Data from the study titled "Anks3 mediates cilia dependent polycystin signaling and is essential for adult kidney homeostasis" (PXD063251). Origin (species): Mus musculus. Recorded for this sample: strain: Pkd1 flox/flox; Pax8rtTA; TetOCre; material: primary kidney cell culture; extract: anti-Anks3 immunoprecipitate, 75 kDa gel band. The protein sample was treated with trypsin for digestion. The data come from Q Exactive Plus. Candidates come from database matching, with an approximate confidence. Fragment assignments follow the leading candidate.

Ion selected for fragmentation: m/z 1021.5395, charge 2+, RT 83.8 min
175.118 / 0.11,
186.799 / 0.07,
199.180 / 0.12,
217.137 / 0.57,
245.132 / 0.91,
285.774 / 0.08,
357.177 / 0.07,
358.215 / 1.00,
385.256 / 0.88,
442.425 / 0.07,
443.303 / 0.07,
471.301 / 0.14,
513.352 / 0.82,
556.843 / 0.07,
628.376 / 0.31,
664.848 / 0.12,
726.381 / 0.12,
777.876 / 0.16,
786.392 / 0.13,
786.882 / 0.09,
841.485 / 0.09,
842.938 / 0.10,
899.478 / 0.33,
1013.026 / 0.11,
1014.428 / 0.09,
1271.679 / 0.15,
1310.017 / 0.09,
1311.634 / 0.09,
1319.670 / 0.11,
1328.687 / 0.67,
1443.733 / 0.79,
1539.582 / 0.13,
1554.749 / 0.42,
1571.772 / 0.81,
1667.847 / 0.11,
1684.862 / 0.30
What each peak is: 175.118 = y(1), 217.137 = a(2), 245.132 = b(2), 357.177 = internal IQD, 358.215 = b(3), 385.256 = y(3), 443.303 = a(4), 471.301 = b(4), 513.352 = y(4), 628.376 = y(5), 664.848 = y(12)^2, 777.876 = y(14)-17^2, 786.392 = y(14)^2, 841.485 = y(7), 842.938 = y(15)^2, 899.478 = y(16)^2, 1013.026 = parent-17^2, 1271.679 = y(11), 1328.687 = y(12), 1443.733 = y(13), 1554.749 = y(14)-17, 1571.772 = y(14), 1667.847 = y(15)-17, 1684.862 = y(15)
Candidate peptides:
1. MILIQDGSQNTNVDKPLR	confident, 99%
Mass error: +0.9 ppm; Intensity explained: 89%; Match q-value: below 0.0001; Protein match: Far upstream element-binding protein 2 (Khsrp, Q3U0V1); Protein positions: 268-285; Neutral mass: 2041.064 Da; Residues whose order the peaks leave open: M1-I2, S8-T11, N12-V13, P16-L17